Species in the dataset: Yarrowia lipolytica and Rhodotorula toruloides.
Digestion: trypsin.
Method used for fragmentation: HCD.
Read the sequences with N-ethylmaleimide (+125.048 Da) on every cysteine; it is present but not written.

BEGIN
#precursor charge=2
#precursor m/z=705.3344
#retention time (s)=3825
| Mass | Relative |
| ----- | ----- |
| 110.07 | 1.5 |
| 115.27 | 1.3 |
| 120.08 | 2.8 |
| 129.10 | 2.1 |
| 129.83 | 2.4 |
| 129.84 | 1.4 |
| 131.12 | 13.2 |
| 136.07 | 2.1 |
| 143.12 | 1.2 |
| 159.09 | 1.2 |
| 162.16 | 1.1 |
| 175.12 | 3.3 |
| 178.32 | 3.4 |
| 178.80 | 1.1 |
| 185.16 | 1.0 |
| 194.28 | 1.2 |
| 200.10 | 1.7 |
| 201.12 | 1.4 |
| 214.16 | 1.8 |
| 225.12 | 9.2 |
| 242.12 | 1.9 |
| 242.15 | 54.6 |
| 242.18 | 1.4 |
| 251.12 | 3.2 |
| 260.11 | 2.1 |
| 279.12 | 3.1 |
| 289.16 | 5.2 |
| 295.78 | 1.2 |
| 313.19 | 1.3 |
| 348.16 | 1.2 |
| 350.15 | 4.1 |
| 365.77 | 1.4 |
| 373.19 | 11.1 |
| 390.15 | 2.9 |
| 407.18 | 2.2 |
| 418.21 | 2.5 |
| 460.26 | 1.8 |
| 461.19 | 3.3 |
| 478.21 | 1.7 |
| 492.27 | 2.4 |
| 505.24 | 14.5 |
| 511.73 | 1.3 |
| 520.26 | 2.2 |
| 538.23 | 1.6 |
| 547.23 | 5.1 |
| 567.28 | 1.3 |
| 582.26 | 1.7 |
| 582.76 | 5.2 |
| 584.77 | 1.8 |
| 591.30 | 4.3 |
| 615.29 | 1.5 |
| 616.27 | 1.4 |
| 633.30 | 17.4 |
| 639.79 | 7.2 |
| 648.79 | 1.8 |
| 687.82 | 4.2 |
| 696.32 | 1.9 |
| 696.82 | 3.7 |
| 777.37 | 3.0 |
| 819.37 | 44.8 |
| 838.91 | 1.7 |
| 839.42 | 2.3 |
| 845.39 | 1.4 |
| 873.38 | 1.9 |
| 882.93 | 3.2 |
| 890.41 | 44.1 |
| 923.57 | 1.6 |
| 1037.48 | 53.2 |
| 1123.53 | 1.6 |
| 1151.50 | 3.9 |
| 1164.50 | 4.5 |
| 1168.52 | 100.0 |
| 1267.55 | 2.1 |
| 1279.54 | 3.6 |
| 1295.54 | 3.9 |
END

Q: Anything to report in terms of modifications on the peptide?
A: Modifications to report: none.

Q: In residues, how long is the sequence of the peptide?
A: Peptide length = 11 residues.

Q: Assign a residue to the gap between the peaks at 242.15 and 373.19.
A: Difference 131.04, in line with methionine (M) (residue mass 131.04).

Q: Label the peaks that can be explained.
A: 120.08: immonium F, 159.09: immonium W, 175.12: y1, 214.16: a2, 225.12: b2-NH3, 242.15: b2, 251.12: int(MF-CO), 260.11: int(QM), 279.12: int(MF), 289.16: y2, 350.15: int(MFA), 373.19: b3, 407.18: int(QMF), 418.21: y3, 492.27: a4, 505.24: y4, 520.26: b4, 584.77: y9^2+, 591.30: b5, 615.29: y5-H2O, 616.27: y5-NH3, 633.30: y5, 639.79: y10-H2O^2+, 648.79: y10^2+, 696.32: precursor-H2O^2+, 696.82: precursor-NH3^2+, 777.37: b6, 819.37: y6, 873.38: y7-NH3, 890.41: y7, 1037.48: y8, 1151.50: y9-NH3, 1168.52: y9, 1279.54: y10-NH3

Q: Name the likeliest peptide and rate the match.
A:
1) LQMFAWQSENR [confident]

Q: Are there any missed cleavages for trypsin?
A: No missed sites.

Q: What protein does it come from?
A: Pre-mRNA-splicing factor SLU7 (AAT19DRAFT_13474, A0A2T0AEN5, Rhodotorula toruloides), residues 327 to 337 (other genes whose proteins hold it: 2).

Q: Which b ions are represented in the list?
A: b2, b3, b4, b5 and b6.

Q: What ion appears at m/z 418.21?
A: The ion y3 accounts for m/z 418.21: the last 3 residues (ENR), charge 1+.